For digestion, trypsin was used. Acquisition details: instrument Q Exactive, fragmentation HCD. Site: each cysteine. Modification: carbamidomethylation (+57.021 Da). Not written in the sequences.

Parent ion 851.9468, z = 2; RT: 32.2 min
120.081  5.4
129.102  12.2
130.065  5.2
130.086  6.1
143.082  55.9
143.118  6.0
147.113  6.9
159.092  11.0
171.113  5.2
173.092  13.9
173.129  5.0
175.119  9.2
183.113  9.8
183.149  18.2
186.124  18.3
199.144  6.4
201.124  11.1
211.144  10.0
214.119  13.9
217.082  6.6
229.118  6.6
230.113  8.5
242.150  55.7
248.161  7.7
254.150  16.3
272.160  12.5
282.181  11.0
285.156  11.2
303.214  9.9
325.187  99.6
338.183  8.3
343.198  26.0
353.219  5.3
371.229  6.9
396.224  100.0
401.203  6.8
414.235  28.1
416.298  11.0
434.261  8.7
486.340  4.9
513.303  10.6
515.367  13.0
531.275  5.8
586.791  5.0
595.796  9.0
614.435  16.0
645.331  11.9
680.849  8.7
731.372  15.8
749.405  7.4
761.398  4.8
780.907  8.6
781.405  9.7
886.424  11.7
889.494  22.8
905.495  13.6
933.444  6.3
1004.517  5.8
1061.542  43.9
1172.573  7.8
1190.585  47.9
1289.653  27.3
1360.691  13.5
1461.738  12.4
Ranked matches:
  [+43.0058]-VVTAVEGDCDVVLRK (90%)
Modified residues: carbamylation on the N-terminus
Calculated monoisotopic mass: 1701.8720 Da
Precursor mass error: +4.2 ppm
Cleavages seen: 13 of 14
Neutral mass: 1701.879 Da
Residues the ladder does not order: C9-D10
Assignments:
m/z 129.102: y1-18
m/z 130.086: y1-17
m/z 143.082: b1
m/z 143.118: int(AV-28)
m/z 147.113: y1
m/z 171.113: int(AV)
m/z 173.092: int(TA)
m/z 173.129: int(VT-28)
m/z 183.113: int(VT-18)
m/z 199.144: int(VV)
m/z 201.124: int(VT)
m/z 229.118: int(VE)
m/z 242.150: b2
m/z 254.150: int(VTA-18)
m/z 272.160: int(VTA)
m/z 303.214: y2
m/z 325.187: b3-18
m/z 343.198: b3
m/z 371.229: int(VTAV)
m/z 396.224: b4-18
m/z 401.203: int(TAVE)
m/z 414.235: b4
m/z 416.298: y3
m/z 513.303: b5
m/z 515.367: y4
m/z 531.275: y9^2+
m/z 586.791: y10-18^2+
m/z 595.796: y10^2+
m/z 614.435: y5
m/z 645.331: y11^2+
m/z 680.849: y12^2+
m/z 731.372: y13^2+
m/z 780.907: y14^2+
m/z 781.405: y14^2+ isotope
m/z 889.494: y7
m/z 1004.517: y8
m/z 1061.542: y9
m/z 1172.573: y10-18
m/z 1190.585: y10
m/z 1289.653: y11
m/z 1360.691: y12
m/z 1461.738: y13